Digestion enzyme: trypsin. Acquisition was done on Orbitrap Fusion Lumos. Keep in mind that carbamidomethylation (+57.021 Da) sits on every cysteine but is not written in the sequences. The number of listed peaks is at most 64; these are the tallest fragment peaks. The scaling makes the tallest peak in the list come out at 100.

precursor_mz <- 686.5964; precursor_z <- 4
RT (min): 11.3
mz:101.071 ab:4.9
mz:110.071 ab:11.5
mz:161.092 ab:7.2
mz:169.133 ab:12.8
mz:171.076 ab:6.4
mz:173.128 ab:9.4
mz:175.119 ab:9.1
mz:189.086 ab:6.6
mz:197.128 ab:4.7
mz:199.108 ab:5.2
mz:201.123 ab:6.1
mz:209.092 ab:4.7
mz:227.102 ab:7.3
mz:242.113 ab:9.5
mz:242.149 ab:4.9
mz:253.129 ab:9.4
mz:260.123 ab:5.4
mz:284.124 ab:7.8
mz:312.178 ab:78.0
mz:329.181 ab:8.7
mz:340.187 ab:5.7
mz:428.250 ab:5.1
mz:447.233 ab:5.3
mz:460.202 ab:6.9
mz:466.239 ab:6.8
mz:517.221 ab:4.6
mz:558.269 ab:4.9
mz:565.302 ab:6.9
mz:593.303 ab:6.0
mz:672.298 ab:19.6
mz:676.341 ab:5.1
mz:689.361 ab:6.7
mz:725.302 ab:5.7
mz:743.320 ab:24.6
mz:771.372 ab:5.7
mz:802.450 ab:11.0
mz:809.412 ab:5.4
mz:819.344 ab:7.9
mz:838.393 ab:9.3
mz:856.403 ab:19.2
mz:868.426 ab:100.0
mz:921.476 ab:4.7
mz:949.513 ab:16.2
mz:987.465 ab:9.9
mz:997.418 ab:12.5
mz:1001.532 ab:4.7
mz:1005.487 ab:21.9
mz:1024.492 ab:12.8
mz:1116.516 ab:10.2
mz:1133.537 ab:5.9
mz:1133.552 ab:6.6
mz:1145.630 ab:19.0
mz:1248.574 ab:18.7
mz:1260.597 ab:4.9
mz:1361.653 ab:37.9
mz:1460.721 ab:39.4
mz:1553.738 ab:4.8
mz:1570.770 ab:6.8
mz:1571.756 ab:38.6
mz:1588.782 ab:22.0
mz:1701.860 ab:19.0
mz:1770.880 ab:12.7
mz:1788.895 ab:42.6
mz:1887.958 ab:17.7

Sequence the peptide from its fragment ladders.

The precursor has m/z 686.5964 and charge 4+, which gives a neutral mass of 2742.356 Da.

y ladder from the C-terminus, baseline water + proton = 19.018:
y1 175.119: +156.101 = R
y2 312.178: +137.059 = H
y? 672.298: +360.120 = an unresolved gap
y? 771.372: +99.074 = V
y? 868.426: +97.054 = P
y? 1005.487: +137.061 = H
y? 1133.552: +128.065 = Q
y? 1248.574: +115.022 = D
y? 1361.653: +113.079 = L/I
y? 1460.721: +99.068 = V
y? 1588.782: +128.061 = Q
y? 1701.860: +113.078 = L/I
y? 1788.895: +87.035 = S
y? 1887.958: +99.063 = V
What remains between the final y ion and the whole peptide (MH+)? 855.41 = an unresolved gap

b series, read from the N-terminus, starting from a proton (1.007):
b2 189.086: +188.079 = a gap that fits G + M, or S + T (order open)
b3 260.123: +71.037 = A
b5 460.202: +200.079 = a gap that fits A + E (order open)
b6 517.221: +57.019 = G
b8 743.320: +226.099 = a gap that fits E + P (order open)
b9 856.403: +113.083 = L/I

So far the sequence reads [188.079 Da]A[200.079 Da]G[226.099 Da]LVSLQVLDQHPV[360.120 Da]HR, with masses in place of the unread parts. Mass does not tell L from I, so L stands for either.

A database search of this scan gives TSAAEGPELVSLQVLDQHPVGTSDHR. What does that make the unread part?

- TS: calculated 188.080, observed 188.079
- AE: calculated 200.080, observed 200.079
- PE: calculated 226.095, observed 226.099
- GTSD: calculated 360.128, observed 360.120
Calculated mass 2742.357 Da; observed 2742.356 Da.

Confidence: near certain, 99%
Identified fragments: y1 at 175.12, y2 at 312.18, y6 at 672.30, y7 at 771.37, y8 at 868.43, y9 at 1005.49, y10 at 1133.55, y11 at 1248.57, y12 at 1361.65, y13 at 1460.72, y14 at 1588.78, y15 at 1701.86, y16 at 1788.90, y17 at 1887.96, b2 at 189.09, b3 at 260.12, b5 at 460.20, b6 at 517.22, b8 at 743.32, b9 at 856.40, y9-H2O at 987.47, y10-NH3 at 1116.52, y10-H2O++ at 558.27, y14-H2O at 1570.77, y14-NH3 at 1571.76, y16-H2O at 1770.88, b2-H2O at 171.08, b3-H2O at 242.11, b8-H2O at 725.30, b9-H2O at 838.39, b11-H2O at 1024.49, a2 at 161.09, PV-CO internal at 169.13, SL-CO internal at 173.13, PV internal at 197.13, PE-CO internal at 199.11, SL internal at 201.12, PE-H2O internal at 209.09, PE internal at 227.10, LQ internal at 242.15, EGP internal at 284.12, SLQ internal at 329.18, PEL internal at 340.19, VSLQ internal at 428.25, immonium Q at 101.07, immonium H at 110.07